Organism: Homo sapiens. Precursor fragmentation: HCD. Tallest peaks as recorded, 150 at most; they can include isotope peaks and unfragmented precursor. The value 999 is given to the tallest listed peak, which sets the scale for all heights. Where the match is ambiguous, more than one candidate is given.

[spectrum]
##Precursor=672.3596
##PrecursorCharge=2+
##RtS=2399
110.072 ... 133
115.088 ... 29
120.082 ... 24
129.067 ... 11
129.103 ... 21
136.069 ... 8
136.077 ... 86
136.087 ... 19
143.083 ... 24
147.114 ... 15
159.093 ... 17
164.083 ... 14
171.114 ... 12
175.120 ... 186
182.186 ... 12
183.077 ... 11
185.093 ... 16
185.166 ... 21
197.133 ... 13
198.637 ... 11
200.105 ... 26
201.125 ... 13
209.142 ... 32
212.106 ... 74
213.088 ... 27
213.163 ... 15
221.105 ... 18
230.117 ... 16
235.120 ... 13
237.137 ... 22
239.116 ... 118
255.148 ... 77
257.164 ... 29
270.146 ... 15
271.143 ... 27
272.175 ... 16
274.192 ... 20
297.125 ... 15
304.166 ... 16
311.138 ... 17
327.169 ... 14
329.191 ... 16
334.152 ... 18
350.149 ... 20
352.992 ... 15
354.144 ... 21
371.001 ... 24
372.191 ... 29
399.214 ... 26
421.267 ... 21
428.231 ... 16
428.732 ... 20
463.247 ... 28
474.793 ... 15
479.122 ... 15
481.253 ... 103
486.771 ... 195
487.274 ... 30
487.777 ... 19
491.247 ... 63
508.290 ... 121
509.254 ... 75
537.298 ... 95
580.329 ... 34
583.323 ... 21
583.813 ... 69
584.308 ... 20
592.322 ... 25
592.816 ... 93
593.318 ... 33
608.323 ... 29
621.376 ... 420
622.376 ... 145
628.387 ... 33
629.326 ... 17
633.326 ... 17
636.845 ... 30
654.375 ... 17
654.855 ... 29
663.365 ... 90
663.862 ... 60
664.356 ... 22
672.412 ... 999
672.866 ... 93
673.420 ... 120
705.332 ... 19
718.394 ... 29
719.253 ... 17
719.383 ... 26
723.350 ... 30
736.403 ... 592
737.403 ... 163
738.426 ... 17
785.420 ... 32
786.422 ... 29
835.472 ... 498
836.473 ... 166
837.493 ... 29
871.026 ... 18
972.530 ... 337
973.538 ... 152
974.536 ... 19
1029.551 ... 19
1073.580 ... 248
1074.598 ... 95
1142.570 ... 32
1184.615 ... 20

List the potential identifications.
AAQTHVDLSFVR (99%)

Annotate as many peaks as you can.
y1 at 175.120 | y2 at 274.192 | y3 at 421.267 | y4 at 508.290 | y5 at 621.376 | y6 at 736.403 | y7 at 835.472 | y8 at 972.530 | y8++ at 486.771 | y9 at 1073.580 | y9++ at 537.298 | y11++ at 636.845 | b2 at 143.083 | b3 at 271.143 | b4 at 372.191 | b5 at 509.254 | b6 at 608.323 | b7 at 723.350 | y2-NH3 at 257.164 | y6-H2O at 718.394 | y6-NH3 at 719.383 | y10-NH3 at 1184.615 | y10-H2O++ at 592.322 | y10-NH3++ at 592.816 | b5-H2O at 491.247 | b7-H2O at 705.332 | a2 at 115.088 | a5 at 481.253 | a6 at 580.329 | prec-H2O++ at 663.365 | internal-AQ at 200.105 | internal-LS at 201.125 | internal-HV-CO at 209.142 | internal-QT-H2O at 212.106 | internal-TH-H2O at 221.105 | internal-QT at 230.117 | internal-HV at 237.137 | internal-TH at 239.116 | imm(H) at 110.072 | imm(F) at 120.082 | y8++ isotope at 487.274 | y8++ 2nd isotope at 487.777 | y10-NH3++ isotope at 593.318 | y5 isotope at 622.376 | prec-H2O++ isotope at 663.862 | y6 isotope at 737.403 | y7 isotope at 836.473 | y8 isotope at 973.538 | y8 2nd isotope at 974.536